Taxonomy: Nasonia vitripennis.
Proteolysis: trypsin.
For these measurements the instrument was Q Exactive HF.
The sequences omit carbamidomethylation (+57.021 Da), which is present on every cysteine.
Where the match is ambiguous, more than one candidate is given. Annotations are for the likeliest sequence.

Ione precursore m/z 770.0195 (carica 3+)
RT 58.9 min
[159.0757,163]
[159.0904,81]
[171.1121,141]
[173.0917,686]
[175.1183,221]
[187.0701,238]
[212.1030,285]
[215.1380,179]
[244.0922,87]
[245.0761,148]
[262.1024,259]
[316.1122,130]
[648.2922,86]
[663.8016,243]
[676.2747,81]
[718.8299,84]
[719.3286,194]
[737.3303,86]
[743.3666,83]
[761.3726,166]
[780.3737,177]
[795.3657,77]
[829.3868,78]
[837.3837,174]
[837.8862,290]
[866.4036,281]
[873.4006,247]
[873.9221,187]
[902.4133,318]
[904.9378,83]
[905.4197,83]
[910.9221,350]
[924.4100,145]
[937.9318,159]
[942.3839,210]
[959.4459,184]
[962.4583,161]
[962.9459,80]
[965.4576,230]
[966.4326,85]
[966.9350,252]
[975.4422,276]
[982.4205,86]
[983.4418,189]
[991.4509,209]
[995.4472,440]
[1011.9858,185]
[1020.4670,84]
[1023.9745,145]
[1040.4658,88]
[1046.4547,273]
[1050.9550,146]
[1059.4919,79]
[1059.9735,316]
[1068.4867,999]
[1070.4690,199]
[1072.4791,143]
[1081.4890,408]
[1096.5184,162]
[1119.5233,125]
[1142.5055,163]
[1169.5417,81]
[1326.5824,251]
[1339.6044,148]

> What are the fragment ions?
262.1024 (y2), 676.2747 (y6), 942.3839 (y8), 1070.4690 (y9), 1169.5417 (y10), 837.3837 (y14^2+), 910.9221 (y15^2+), 975.4422 (y16^2+), 1068.4867 (y18^2+), 173.0917 (b2), 959.4459 (b17^2+), 1023.9745 (b18^2+), 1081.4890 (b19^2+), 244.0922 (y2-H2O), 245.0761 (y2-NH3), 902.4133 (y15-NH3^2+), 966.4326 (y16-H2O^2+), 966.9350 (y16-NH3^2+), 1059.9735 (y18-NH3^2+), 212.1030 (b3-H2O), 743.3666 (b13-H2O^2+), 1072.4791 (b19-H2O^2+), 159.0757 (int TG), 171.1121 (int LG), 187.0701 (int GE), 316.1122 (int GEE), 837.8862 (y14^2+ iso1)

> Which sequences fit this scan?
1. ATGEEFDFNKVKHELGDEDQ [0.99]

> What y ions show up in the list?
y2, y6, y8, y9, y10, y14, y15, y16 and y18.

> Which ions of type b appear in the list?
b2, b17, b18 and b19.

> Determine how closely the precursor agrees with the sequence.
Calculated m/z: 770.0170; error: +3.3 ppm.

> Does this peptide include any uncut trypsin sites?
It contains 2, located after K10 and K12.